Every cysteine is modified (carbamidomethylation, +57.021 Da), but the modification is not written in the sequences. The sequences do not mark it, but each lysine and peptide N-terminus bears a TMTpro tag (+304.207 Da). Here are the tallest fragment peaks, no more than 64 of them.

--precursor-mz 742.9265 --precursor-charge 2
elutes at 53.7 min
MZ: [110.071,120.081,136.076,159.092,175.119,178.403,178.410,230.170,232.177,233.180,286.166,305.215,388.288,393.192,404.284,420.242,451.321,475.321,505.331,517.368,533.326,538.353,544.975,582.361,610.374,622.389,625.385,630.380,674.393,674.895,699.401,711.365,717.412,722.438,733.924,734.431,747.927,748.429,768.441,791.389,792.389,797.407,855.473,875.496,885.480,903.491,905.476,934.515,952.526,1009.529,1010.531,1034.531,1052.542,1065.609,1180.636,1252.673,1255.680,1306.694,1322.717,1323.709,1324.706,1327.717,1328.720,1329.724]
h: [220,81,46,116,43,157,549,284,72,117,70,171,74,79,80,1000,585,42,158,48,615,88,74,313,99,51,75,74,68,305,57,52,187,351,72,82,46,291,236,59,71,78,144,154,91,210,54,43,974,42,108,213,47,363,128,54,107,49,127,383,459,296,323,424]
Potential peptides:
- DLPSWMK, probability 99%
Monoisotopic mass: 1483.8354 Da
Mass error: +2.0 ppm
Explained intensity: 48%
Backbone bonds with an ion: 6 of 6
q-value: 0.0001
Taxon: Homo sapiens
Neutral mass: 1483.838 Da
Stretches of unproven order: none
Explained peaks: 159.09 -> imm W, 305.22 -> tag ion, 420.24 -> b1, 451.32 -> y1, 505.33 -> a2, 533.33 -> b2, 582.36 -> y2, 630.38 -> b3, 699.40 -> b4-H2O, 717.41 -> b4, 733.92 -> precursor-H2O 2+, 734.43 -> precursor-H2O 2+ M+1, 768.44 -> y3, 855.47 -> y4, 875.50 -> a5, 885.48 -> b5-H2O, 903.49 -> b5, 934.52 -> y5-H2O, 952.53 -> y5, 1034.53 -> b6, 1065.61 -> y6

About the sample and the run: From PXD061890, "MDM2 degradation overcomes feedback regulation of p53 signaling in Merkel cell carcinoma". In terms of species, the sample is from Homo sapiens. The protease used was trypsin. The mass spectrometer used was Orbitrap Fusion Lumos, with HCD as the fragmentation method.